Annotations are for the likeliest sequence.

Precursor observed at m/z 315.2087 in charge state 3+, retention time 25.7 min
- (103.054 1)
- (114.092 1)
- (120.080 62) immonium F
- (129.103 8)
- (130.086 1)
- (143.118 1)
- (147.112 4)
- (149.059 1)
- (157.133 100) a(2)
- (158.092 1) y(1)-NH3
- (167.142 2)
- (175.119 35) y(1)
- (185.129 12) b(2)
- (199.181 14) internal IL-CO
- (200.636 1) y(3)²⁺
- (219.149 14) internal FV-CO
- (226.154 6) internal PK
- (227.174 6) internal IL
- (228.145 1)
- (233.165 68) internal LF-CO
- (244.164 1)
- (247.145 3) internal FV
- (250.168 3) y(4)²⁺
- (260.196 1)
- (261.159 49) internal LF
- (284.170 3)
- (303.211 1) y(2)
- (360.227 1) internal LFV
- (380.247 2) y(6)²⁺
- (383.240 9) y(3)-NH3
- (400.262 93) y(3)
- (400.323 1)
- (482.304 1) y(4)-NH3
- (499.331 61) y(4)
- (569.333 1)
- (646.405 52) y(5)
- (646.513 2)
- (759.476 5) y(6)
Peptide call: AILFVPKR
P(correct): 0.99
Modifications: none | Molecular formula: C46H78N12O9 | Intensity explained: 95% | Cleavages seen: 6 of 7 | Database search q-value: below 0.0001

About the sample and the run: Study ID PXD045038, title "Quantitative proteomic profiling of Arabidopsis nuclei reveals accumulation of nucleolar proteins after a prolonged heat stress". The sample derives from Arabidopsis thaliana. The study asks how heat stress changes the nuclear proteome of Arabidopsis seedlings. Nuclei were isolated from 15-day-old Col-0 seedlings at 22 °C, after 37 °C for 4 h or 24 h, and after 24 h recovery at 22 °C, with three biological replicates each, and analysed by label-free quantification. Sample conditions: strain: Col-0; material: seedling nuclei; time: 15-day-old seedlings; medium: MS medium with 1% sucrose; extract: nuclear protein extract. Cleaved with trypsin. Acquisition was done on Q Exactive Plus.